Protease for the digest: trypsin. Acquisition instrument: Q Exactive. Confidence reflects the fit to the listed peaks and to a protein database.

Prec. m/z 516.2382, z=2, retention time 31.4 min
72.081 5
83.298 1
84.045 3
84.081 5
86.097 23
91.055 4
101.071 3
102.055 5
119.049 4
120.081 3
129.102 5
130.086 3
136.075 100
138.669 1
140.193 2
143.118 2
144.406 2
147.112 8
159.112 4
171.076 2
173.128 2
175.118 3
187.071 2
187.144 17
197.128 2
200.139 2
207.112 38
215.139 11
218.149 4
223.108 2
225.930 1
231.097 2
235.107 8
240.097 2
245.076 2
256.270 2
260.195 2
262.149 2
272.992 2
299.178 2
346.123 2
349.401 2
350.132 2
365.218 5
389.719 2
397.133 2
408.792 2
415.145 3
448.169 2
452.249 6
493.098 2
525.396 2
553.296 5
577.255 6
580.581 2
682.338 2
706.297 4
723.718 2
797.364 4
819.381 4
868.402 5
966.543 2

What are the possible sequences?
YADETSFAK [99%]

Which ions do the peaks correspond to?
y1+: 147.112
y2+: 218.149
y3+: 365.218
y4+: 452.249
y5+: 553.296
y6+: 682.338
y7+: 797.364
y8+: 868.402
b2+: 235.107
b3+: 350.132
y1-H2O+: 129.102
y1-NH3+: 130.086
y2-H2O+: 200.139
a2+: 207.112
int(AD): 187.071
int(ET): 231.097
int(DE): 245.076
int(DET): 346.123
immonium E-H2O: 84.045
immonium K-NH3: 84.081
immonium E: 102.055
immonium F: 120.081
immonium Y: 136.075

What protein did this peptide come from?
Glucose-6-phosphate 1-dehydrogenase (G6PD, A0A671W2T6), residues 137 to 145.